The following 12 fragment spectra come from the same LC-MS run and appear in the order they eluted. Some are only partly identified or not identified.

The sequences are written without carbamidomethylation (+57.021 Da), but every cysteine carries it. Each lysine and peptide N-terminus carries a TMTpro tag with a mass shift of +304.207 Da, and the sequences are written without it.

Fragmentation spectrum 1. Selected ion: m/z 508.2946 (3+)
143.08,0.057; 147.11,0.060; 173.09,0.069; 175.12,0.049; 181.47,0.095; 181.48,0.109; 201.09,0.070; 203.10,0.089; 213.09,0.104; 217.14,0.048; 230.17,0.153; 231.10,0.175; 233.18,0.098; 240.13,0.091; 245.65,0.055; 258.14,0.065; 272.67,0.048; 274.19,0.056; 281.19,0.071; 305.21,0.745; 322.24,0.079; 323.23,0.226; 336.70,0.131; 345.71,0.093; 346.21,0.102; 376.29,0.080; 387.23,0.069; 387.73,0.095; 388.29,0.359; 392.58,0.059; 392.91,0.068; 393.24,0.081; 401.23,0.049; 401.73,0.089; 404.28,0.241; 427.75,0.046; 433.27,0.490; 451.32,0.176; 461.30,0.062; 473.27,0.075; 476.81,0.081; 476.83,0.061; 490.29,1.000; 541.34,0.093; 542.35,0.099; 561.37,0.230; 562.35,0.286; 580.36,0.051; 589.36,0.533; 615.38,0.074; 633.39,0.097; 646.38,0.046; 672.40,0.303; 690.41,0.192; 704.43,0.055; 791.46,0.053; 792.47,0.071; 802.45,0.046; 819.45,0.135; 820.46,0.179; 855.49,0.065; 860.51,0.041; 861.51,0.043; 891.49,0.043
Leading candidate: QGVTEAAE[Dehydrated]K
Reliability: 0.75
Assigned peaks:
m/z 143.08: int AA
m/z 173.09: int EA-CO
m/z 201.09: int EA
m/z 203.10: int TE-CO
m/z 213.09: int TE-H2O
m/z 231.10: int TE
m/z 240.13: int GVT-H2O
m/z 258.14: int GVT
m/z 272.67: y2-H2O 2+
m/z 305.21: whole tag
m/z 433.27: b1
m/z 451.32: y1
m/z 473.27: b2-NH3
m/z 490.29: b2
m/z 561.37: a3
m/z 562.35: y2
m/z 589.36: b3
m/z 615.38: y3-H2O
m/z 633.39: y3
m/z 672.40: b4-H2O
m/z 690.41: b4
m/z 704.43: y4
m/z 819.45: b5

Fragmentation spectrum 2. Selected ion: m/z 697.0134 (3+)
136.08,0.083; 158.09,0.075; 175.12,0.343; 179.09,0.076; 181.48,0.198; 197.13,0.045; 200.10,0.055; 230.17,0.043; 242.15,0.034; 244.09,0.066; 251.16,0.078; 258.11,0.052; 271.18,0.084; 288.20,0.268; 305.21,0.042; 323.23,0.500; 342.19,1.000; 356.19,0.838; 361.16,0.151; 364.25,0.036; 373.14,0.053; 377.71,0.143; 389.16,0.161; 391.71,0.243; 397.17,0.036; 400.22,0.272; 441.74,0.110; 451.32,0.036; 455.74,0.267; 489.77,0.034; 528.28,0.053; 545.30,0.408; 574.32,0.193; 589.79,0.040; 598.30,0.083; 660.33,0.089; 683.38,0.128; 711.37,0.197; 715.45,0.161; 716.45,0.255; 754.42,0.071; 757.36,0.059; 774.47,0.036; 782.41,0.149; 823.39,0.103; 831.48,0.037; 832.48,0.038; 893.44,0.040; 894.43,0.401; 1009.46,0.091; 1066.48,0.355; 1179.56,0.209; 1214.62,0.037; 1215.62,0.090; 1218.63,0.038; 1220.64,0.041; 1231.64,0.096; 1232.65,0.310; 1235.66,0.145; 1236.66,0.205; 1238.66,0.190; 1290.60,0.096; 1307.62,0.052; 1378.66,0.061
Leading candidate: Q[Ammonia-loss]ASHAQLGDAYDQEIR
Reliability: 0.70
Assigned peaks:
m/z 136.08: Imm-Y
m/z 158.09: y1-NH3
m/z 175.12: y1
m/z 200.10: int AQ
m/z 244.09: int DQ
m/z 258.11: int QE
m/z 271.18: y2-NH3
m/z 288.20: y2
m/z 305.21: whole tag
m/z 356.19: b4 2+
m/z 373.14: int DQE
m/z 391.71: b5 2+
m/z 400.22: y3-NH3
m/z 455.74: b6 2+
m/z 528.28: y4-NH3
m/z 545.30: y4
m/z 574.32: b3
m/z 589.79: b9-NH3 2+
m/z 598.30: b9 2+
m/z 660.33: y5
m/z 683.38: a4
m/z 711.37: b4
m/z 754.42: a5
m/z 782.41: b5
m/z 823.39: y6
m/z 893.44: b6-NH3
m/z 894.43: y7
m/z 1009.46: y8
m/z 1066.48: y9
m/z 1179.56: y10
m/z 1290.60: y11-NH3
m/z 1307.62: y11
m/z 1378.66: y12

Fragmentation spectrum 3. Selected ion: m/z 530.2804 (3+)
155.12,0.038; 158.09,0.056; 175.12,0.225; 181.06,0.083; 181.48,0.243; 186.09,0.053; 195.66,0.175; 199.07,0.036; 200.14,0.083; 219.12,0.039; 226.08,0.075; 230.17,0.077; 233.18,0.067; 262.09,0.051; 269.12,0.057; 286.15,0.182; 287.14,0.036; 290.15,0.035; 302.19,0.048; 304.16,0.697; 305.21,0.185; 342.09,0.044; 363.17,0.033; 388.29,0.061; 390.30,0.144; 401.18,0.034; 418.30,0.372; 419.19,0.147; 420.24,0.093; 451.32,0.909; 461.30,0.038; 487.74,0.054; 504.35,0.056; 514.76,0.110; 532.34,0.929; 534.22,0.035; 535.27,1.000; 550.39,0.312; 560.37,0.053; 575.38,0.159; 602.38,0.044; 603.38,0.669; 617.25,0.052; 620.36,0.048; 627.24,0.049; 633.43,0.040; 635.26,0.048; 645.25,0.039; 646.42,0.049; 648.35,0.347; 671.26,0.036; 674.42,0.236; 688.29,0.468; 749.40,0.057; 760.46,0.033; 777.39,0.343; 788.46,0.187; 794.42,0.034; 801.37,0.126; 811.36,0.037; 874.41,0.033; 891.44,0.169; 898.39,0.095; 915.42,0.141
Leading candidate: INAANIAT[Dehydrated]DDER
Reliability: 0.75
Other candidates: INAANIATD[Dehydrated]DER [0.05]
Assigned peaks (best match):
m/z 158.09: y1-NH3
m/z 175.12: y1
m/z 181.06: int T[Dehydrated]D-H2O
m/z 186.09: int NA
m/z 199.07: int T[Dehydrated]D
m/z 286.15: y2-H2O
m/z 287.14: y2-NH3
m/z 304.16: y2
m/z 305.21: whole tag
m/z 390.30: a1
m/z 401.18: y3-H2O
m/z 418.30: b1
m/z 419.19: y3
m/z 504.35: a2
m/z 532.34: b2
m/z 534.22: y4
m/z 575.38: a3
m/z 603.38: b3
m/z 617.25: y5
m/z 646.42: a4
m/z 671.26: y6-NH3
m/z 674.42: b4
m/z 688.29: y6
m/z 760.46: a5
m/z 788.46: b5
m/z 801.37: y7
m/z 898.39: y8-NH3
m/z 915.42: y8

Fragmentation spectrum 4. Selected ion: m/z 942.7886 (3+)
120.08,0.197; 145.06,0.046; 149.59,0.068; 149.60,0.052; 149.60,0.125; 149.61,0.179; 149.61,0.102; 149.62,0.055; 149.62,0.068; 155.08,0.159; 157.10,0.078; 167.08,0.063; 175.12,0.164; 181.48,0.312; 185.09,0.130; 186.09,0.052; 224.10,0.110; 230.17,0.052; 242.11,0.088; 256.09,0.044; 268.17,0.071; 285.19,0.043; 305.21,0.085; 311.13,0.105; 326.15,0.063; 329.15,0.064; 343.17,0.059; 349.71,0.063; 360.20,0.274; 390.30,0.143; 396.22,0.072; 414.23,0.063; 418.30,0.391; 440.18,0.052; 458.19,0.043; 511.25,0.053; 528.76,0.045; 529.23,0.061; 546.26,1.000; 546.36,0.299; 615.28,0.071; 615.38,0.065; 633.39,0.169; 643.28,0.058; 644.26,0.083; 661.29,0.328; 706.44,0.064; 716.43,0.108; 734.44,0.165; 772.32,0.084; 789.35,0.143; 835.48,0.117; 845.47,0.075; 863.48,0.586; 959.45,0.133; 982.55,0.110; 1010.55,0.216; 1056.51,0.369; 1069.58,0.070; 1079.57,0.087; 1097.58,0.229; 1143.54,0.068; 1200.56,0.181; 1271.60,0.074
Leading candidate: LQSTEFSPSGSEAGSPGLQN[Deamidated]GEGQR via the M+1 peak
Reliability: 0.90
Modifications: deamidation on N20
Calculated mass: 2824.3436 Da
Backbone bonds with an ion: 17 of 24
Residues whose order the peaks leave open: P8-E12, G17-L18, G21-E22, G23-Q24
Assigned peaks:
m/z 120.08: Imm-F
m/z 145.06: int SG
m/z 155.08: int PG
m/z 157.10: int SP-CO
m/z 167.08: int SP-H2O
m/z 175.12: y1
m/z 185.09: int SP
m/z 186.09: int GQ
m/z 224.10: int PSG-H2O
m/z 242.11: int PSG
m/z 268.17: int PGL
m/z 305.21: whole tag
m/z 329.15: int SPSG
m/z 343.17: y3-NH3
m/z 360.20: y3
m/z 390.30: a1
m/z 396.22: int PGLQ
m/z 418.30: b1
m/z 458.19: int PSGSE
m/z 511.25: int PGLQN[Deamidated]
m/z 528.76: y10 2+
m/z 529.23: y5-NH3
m/z 546.26: y5
m/z 546.36: b2
m/z 615.38: b3-H2O
m/z 633.39: b3
m/z 643.28: y6-H2O
m/z 644.26: y6-NH3
m/z 661.29: y6
m/z 706.44: a4
m/z 716.43: b4-H2O
m/z 734.44: b4
m/z 772.32: y7-NH3
m/z 789.35: y7
m/z 835.48: a5
m/z 845.47: b5-H2O
m/z 863.48: b5
m/z 959.45: y9
m/z 982.55: a6
m/z 1010.55: b6
m/z 1056.51: y10
m/z 1069.58: a7
m/z 1079.57: b7-H2O
m/z 1097.58: b7
m/z 1143.54: y11
m/z 1200.56: y12
m/z 1271.60: y13

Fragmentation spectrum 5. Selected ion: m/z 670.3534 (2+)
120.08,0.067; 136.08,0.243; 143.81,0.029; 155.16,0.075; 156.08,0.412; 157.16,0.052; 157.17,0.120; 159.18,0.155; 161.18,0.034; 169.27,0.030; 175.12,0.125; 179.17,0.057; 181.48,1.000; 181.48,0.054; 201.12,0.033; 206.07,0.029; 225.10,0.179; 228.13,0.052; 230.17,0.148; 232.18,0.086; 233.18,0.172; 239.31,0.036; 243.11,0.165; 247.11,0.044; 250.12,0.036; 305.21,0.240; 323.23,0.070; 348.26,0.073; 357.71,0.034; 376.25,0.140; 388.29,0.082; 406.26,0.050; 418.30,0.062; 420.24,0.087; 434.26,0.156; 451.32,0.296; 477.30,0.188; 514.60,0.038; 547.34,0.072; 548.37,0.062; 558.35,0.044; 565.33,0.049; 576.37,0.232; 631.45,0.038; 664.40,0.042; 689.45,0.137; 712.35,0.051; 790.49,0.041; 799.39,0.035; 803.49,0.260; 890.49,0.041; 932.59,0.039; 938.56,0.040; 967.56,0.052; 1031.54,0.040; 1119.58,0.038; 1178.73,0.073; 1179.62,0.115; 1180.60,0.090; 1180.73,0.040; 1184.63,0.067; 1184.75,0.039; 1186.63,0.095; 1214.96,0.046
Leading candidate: ATVLNYMSH
Reliability: 0.99
Modifications: only the fixed ones
Calculated mass: 1338.6927 Da
Backbone bonds with an ion: 7 of 8
Residues whose order the peaks leave open: Y6-M7
Assigned peaks:
m/z 136.08: Imm-Y
m/z 156.08: y1
m/z 225.10: y2-H2O
m/z 243.11: y2
m/z 305.21: whole tag
m/z 348.26: a1
m/z 376.25: b1
m/z 477.30: b2
m/z 548.37: a3
m/z 558.35: b3-H2O
m/z 576.37: b3
m/z 689.45: b4
m/z 803.49: b5
m/z 1184.63: b8

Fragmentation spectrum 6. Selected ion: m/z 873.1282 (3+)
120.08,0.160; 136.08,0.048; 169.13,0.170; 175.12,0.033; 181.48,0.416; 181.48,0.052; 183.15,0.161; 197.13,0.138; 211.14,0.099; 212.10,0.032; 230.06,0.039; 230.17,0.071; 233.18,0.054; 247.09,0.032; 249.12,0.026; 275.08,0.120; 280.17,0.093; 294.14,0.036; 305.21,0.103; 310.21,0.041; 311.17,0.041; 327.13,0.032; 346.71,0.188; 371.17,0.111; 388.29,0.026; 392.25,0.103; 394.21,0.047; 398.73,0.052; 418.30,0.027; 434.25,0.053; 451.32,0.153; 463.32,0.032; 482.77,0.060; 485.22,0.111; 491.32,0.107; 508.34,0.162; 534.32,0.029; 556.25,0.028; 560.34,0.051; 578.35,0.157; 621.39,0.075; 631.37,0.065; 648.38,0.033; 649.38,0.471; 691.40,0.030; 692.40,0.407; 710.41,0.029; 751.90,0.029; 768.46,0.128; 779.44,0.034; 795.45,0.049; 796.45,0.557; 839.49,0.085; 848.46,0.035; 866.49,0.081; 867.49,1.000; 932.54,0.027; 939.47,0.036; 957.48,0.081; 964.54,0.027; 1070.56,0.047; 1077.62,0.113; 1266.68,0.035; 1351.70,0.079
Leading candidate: SVSAFAPICNPVLCSW[Oxidation]GK
Reliability: 0.90
Modifications: oxidation on W16
Calculated mass: 2616.3689 Da
Backbone bonds with an ion: 14 of 17
Residues whose order the peaks leave open: C9-N10, P11-V12, C14-S15
Assigned peaks:
m/z 120.08: Imm-F
m/z 169.13: int PV-CO
m/z 183.15: int PI-CO
m/z 197.13: int PV
m/z 211.14: int PI
m/z 212.10: int NP
m/z 247.09: int CN-CO
m/z 275.08: int CN
m/z 305.21: whole tag
m/z 310.21: int PVL
m/z 311.17: int NPV
m/z 371.17: int PIC
m/z 392.25: b1
m/z 451.32: y1
m/z 463.32: a2
m/z 485.22: int PICN
m/z 491.32: b2
m/z 508.34: y2
m/z 560.34: b3-H2O
m/z 578.35: b3
m/z 621.39: a4
m/z 631.37: b4-H2O
m/z 649.38: b4
m/z 692.40: y3-H2O
m/z 710.41: y3
m/z 768.46: a5
m/z 779.44: y4-H2O
m/z 796.45: b5
m/z 839.49: a6
m/z 867.49: b6
m/z 939.47: y5-H2O
m/z 957.48: y5
m/z 964.54: b7
m/z 1070.56: y6
m/z 1077.62: b8
m/z 1266.68: y8
m/z 1351.70: b10

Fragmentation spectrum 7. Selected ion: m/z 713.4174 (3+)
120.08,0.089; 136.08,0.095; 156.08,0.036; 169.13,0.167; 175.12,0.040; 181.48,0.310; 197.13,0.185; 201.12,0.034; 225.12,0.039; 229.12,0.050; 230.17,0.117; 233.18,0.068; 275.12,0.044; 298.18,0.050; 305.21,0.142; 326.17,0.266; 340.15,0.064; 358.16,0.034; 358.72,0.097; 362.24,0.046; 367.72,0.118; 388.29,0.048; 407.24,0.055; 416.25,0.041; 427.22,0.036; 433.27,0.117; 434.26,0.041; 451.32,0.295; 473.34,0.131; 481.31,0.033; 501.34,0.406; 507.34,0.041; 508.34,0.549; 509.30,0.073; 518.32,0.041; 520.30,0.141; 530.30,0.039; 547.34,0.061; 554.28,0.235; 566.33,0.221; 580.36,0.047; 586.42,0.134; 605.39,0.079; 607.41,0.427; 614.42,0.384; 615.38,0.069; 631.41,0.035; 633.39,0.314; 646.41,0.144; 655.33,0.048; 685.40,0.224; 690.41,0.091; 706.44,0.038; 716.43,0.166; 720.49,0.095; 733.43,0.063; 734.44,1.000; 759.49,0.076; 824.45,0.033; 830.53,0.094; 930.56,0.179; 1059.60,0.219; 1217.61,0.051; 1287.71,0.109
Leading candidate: QSITPVEIDMIVGK
Reliability: 0.99
Modifications: only the fixed ones
Calculated mass: 2137.2314 Da
Backbone bonds with an ion: 11 of 13
Residues whose order the peaks leave open: P5-V6, I8-D9
Assigned peaks:
m/z 169.13: int PV-CO
m/z 197.13: int PV
m/z 201.12: int SI
m/z 229.12: int VE
m/z 298.18: int TPV
m/z 305.21: whole tag
m/z 326.17: int PVE
m/z 340.15: int EID-H2O
m/z 358.16: int EID
m/z 427.22: int TPVE
m/z 433.27: b1
m/z 451.32: y1
m/z 508.34: y2
m/z 520.30: b2
m/z 554.28: int PVEID
m/z 605.39: a3
m/z 607.41: y3
m/z 615.38: b3-H2O
m/z 633.39: b3
m/z 706.44: a4
m/z 716.43: b4-H2O
m/z 720.49: y4
m/z 734.44: b4
m/z 930.56: b6
m/z 1059.60: b7
m/z 1287.71: b9

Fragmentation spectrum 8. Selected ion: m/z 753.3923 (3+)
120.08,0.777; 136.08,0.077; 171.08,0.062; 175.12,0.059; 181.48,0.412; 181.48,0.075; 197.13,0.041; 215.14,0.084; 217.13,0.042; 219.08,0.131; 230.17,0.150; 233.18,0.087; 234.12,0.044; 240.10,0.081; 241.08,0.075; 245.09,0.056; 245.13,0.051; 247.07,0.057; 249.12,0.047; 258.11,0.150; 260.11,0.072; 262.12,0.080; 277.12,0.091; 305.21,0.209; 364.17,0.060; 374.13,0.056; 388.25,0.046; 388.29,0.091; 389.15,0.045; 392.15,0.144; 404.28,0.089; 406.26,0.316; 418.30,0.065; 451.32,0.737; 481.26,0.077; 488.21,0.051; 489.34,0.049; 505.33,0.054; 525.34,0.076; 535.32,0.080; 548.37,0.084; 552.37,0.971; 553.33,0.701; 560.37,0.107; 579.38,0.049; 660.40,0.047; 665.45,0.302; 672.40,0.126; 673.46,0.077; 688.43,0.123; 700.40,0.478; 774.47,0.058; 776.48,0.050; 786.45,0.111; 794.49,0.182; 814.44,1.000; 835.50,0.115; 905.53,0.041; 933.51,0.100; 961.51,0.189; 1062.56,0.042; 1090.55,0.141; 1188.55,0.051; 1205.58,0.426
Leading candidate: TFFNFEDMQEITK
Reliability: 0.99
Modifications: only the fixed ones
Calculated mass: 2257.1586 Da
Backbone bonds with an ion: 11 of 12
Residues whose order the peaks leave open: M8-Q9
Assigned peaks:
m/z 120.08: Imm-F
m/z 197.13: int IT-H2O
m/z 215.14: int IT
m/z 219.08: int DM-CO
m/z 234.12: int FN-CO
m/z 240.10: int QE-H2O
m/z 247.07: int DM
m/z 249.12: int FE-CO
m/z 258.11: int QE
m/z 260.11: int MQ
m/z 262.12: int FN
m/z 277.12: int FE
m/z 305.21: whole tag
m/z 374.13: int FED-H2O
m/z 389.15: int MQE
m/z 392.15: int FED
m/z 406.26: b1
m/z 451.32: y1
m/z 525.34: a2
m/z 535.32: b2-H2O
m/z 552.37: y2
m/z 553.33: b2
m/z 665.45: y3
m/z 672.40: a3
m/z 700.40: b3
m/z 776.48: y4-H2O
m/z 786.45: a4
m/z 794.49: y4
m/z 814.44: b4
m/z 905.53: y5-NH3
m/z 933.51: a5
m/z 961.51: b5
m/z 1062.56: a6
m/z 1090.55: b6
m/z 1188.55: b7-NH3
m/z 1205.58: b7

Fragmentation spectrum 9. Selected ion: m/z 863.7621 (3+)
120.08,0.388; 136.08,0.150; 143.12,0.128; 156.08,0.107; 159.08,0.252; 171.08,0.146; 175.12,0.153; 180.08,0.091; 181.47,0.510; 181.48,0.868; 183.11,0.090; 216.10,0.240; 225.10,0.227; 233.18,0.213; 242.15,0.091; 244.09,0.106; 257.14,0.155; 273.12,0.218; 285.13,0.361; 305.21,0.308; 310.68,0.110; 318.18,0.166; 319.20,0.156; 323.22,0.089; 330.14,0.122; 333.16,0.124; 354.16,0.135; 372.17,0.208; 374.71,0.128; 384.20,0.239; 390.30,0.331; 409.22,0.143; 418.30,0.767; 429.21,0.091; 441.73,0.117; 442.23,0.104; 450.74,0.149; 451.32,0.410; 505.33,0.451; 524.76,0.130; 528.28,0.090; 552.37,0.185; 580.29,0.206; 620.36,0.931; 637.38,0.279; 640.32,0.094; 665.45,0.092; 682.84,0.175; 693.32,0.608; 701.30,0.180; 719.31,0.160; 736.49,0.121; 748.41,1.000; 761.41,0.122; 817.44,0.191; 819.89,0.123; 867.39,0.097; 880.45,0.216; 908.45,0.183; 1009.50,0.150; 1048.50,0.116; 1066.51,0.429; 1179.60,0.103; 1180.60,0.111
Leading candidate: LSDQCTGLQGFLVFHSFGGGTG
Reliability: 0.90
Modifications: only the fixed ones
Calculated mass: 2588.2654 Da
Backbone bonds with an ion: 9 of 21
Residues whose order the peaks leave open: Q9-F14, H15-G22
Assigned peaks:
m/z 120.08: Imm-F
m/z 159.08: y2-H2O
m/z 216.10: y3-H2O
m/z 225.10: int HS
m/z 242.15: int LQ
m/z 244.09: int DQ
m/z 257.14: int FH-CO
m/z 273.12: y4-H2O
m/z 285.13: int FH
m/z 305.21: whole tag
m/z 318.18: int GFL
m/z 330.14: y5-H2O
m/z 333.16: int QGF
m/z 354.16: int FHS-H2O
m/z 372.17: int FHS
m/z 384.20: int VFH
m/z 390.30: a1
m/z 418.30: b1
m/z 505.33: b2
m/z 620.36: b3
m/z 701.30: y8-H2O
m/z 719.31: y8
m/z 748.41: b4
m/z 880.45: a5
m/z 908.45: b5
m/z 1009.50: b6
m/z 1048.50: b7-H2O
m/z 1066.51: b7
m/z 1179.60: b8
m/z 1180.60: b8 isotope

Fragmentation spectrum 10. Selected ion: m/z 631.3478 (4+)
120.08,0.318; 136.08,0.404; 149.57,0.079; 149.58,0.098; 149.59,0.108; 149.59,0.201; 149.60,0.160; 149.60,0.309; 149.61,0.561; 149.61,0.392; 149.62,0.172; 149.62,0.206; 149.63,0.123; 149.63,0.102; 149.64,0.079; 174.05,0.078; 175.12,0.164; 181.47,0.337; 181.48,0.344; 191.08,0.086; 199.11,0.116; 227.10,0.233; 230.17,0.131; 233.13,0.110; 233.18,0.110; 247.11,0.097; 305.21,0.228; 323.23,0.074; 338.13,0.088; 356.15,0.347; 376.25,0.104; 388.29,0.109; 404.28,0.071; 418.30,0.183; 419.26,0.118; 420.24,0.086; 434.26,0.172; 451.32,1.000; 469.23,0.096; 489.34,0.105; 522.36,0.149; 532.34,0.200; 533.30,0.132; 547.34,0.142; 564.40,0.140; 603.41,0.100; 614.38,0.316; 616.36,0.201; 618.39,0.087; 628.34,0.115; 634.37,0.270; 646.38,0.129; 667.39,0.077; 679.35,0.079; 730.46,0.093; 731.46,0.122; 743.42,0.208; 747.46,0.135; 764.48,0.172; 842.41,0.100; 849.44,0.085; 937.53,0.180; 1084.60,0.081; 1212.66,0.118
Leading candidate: EISLW[Trp->Kynurenin]FQPEELVEYK
Reliability: 0.90
Modifications: oxidation to kynurenine on W5
Calculated mass: 2521.3601 Da
Backbone bonds with an ion: 10 of 14
Residues whose order the peaks leave open: P8-V12
Assigned peaks:
m/z 120.08: Imm-F
m/z 136.08: Imm-Y
m/z 305.21: whole tag
m/z 338.13: int PEE-H2O
m/z 356.15: int PEE
m/z 434.26: b1
m/z 451.32: y1
m/z 469.23: int PEEL
m/z 547.34: b2
m/z 614.38: y2
m/z 616.36: b3-H2O
m/z 634.37: b3
m/z 743.42: y3
m/z 747.46: b4
m/z 937.53: b5
m/z 1084.60: b6
m/z 1212.66: b7

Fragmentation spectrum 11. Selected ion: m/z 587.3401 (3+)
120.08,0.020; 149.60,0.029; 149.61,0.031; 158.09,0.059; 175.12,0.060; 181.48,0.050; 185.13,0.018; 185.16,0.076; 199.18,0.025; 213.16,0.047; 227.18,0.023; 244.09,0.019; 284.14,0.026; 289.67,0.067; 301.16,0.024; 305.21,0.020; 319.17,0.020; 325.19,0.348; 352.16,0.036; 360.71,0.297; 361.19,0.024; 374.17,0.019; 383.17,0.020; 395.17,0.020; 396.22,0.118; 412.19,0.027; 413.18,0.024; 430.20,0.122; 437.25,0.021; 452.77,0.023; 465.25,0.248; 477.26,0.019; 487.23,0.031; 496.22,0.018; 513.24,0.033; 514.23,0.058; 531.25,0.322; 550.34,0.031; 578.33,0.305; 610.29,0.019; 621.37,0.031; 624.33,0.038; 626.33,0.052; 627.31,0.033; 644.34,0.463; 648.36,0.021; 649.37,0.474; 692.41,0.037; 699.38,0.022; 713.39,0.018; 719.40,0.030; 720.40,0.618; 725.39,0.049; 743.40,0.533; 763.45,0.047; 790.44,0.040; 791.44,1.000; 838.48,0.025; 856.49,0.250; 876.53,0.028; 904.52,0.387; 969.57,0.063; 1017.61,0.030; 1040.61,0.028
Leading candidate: CLAAALIVLTES[Dehydrated]GR
Reliability: 0.75
Other candidates: CLAAALIVLTE[Dehydrated]SGR [0.10]
Assigned peaks (best match):
m/z 158.09: y1-NH3
m/z 175.12: y1
m/z 185.13: int LA
m/z 185.16: int IV-CO
m/z 199.18: int LI-CO
m/z 213.16: int IV
m/z 227.18: int LI
m/z 284.14: y3-NH3
m/z 301.16: y3
m/z 305.21: whole tag
m/z 412.19: y4-H2O
m/z 413.18: y4-NH3
m/z 430.20: y4
m/z 437.25: a1
m/z 465.25: b1
m/z 513.24: y5-H2O
m/z 514.23: y5-NH3
m/z 531.25: y5
m/z 550.34: a2
m/z 578.33: b2
m/z 621.37: a3
m/z 626.33: y6-H2O
m/z 627.31: y6-NH3
m/z 644.34: y6
m/z 649.37: b3
m/z 692.41: a4
m/z 720.40: b4
m/z 725.39: y7-H2O
m/z 743.40: y7
m/z 763.45: a5
m/z 791.44: b5
m/z 838.48: y8-H2O
m/z 856.49: y8
m/z 876.53: a6
m/z 904.52: b6
m/z 969.57: y9
m/z 1017.61: b7
m/z 1040.61: y10

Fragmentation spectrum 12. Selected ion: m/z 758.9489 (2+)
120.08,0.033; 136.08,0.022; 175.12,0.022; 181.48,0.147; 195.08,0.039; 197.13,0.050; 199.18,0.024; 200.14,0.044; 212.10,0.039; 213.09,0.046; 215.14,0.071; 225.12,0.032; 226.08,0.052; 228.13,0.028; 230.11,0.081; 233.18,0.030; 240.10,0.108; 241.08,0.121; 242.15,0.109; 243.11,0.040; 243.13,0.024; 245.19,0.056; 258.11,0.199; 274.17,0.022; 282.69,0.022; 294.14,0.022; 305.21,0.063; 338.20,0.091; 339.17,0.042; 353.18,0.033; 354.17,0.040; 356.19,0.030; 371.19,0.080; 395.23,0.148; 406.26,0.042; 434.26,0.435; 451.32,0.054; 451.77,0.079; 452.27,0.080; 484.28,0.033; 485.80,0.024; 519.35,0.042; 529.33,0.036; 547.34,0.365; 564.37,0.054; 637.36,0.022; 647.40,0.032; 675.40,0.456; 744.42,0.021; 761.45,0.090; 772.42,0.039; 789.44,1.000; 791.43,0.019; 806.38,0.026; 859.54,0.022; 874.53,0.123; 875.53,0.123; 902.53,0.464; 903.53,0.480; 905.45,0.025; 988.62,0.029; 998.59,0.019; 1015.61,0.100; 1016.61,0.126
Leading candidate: ELQNLIQELL
Reliability: 0.99
Modifications: only the fixed ones
Calculated mass: 1515.8833 Da
Backbone bonds with an ion: 7 of 9
Residues whose order the peaks leave open: Q7-E8
Assigned peaks:
m/z 200.14: int NL-CO
m/z 215.14: int EL-CO
m/z 225.12: int EL-H2O
m/z 228.13: int NL
m/z 230.11: int QE-CO
m/z 240.10: int QE-H2O
m/z 242.15: int LQ
m/z 243.11: int QN
m/z 243.13: int EL
m/z 245.19: y2
m/z 258.11: int QE
m/z 305.21: whole tag
m/z 353.18: int IQE-H2O
m/z 356.19: int LQN
m/z 371.19: int IQE
m/z 406.26: a1
m/z 434.26: b1
m/z 484.28: y4-H2O
m/z 519.35: a2
m/z 529.33: b2-H2O
m/z 547.34: b2
m/z 647.40: a3
m/z 675.40: b3
m/z 761.45: a4
m/z 772.42: b4-NH3
m/z 789.44: b4
m/z 874.53: a5
m/z 875.53: a5 isotope
m/z 902.53: b5
m/z 903.53: b5 isotope
m/z 998.59: b6-NH3
m/z 1015.61: b6
m/z 1016.61: b6 isotope

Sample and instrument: The study's record names Homo sapiens and Mus musculus. The sample: run type: fraction series; material: hippocampus; tmt channels: wild type and Crbn knockout mice (4 each); fraction: 14. Protein digestion was performed with trypsin. How were the spectra acquired? On Orbitrap Eclipse, using HCD.